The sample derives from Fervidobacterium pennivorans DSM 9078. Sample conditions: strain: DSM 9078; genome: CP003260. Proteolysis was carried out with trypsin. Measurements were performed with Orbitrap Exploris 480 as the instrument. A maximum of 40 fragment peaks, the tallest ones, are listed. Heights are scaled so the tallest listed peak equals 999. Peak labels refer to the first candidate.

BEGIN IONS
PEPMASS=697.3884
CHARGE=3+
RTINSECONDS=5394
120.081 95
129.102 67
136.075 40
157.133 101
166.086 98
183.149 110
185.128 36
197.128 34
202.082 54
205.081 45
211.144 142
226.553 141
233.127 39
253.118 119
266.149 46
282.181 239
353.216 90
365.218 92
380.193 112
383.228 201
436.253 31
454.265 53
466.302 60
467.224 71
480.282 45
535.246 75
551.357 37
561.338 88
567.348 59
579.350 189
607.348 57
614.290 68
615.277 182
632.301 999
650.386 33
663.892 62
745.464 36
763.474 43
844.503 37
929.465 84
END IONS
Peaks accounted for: imm F = 120.081, imm Y = 136.075, y2 = 205.081, b11^2+ = 607.348, b12^2+ = 663.892
Peptide candidates:
  KLTDKPFGVNIILVSPYAD, 60%
Neutral mass: 2089.143 Da